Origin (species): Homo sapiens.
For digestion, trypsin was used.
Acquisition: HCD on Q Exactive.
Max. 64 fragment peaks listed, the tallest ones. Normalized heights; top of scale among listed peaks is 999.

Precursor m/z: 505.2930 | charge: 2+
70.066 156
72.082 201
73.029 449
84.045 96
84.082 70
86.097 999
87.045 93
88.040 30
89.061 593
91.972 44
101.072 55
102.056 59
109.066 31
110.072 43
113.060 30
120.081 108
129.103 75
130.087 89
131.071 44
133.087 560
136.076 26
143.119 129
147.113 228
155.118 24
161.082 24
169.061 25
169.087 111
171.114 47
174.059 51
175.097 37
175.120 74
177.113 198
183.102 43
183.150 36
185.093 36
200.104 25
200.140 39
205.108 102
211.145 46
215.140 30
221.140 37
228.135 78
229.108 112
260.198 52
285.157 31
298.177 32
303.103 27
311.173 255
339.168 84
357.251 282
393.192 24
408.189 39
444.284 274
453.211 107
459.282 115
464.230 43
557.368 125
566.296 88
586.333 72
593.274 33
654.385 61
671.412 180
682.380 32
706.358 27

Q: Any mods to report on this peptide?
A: Yes (cyclisation to pyroglutamate on the N-terminus).

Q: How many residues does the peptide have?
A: Peptide length = 10 residues.

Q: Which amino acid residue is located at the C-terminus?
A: Lysine (K)

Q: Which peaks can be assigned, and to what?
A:
mz,ion
147.113,y1
260.198,y2
357.251,y3
444.284,y4
557.368,y5
671.412,y6
169.061,b2
339.168,b4
453.211,b5
566.296,b6
129.103,y1-H2O
130.087,y1-NH3
654.385,y6-NH3
84.045,a1
311.173,a4
228.135,int GGL
285.157,int GLN
298.177,int LSP
70.066,imm P
84.082,imm K-NH3
86.097,imm L/I
101.072,imm Q

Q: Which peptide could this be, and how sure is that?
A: (pyro)-QGGLNLSPLK
Match probability: 99%

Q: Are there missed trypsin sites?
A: No, none.

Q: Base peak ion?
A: At m/z 86.097: imm L/I, corresponding to the immonium ion of leucine or isoleucine.

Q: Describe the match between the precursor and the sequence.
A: We calculate m/z 505.2875, so the error is +10.9 ppm.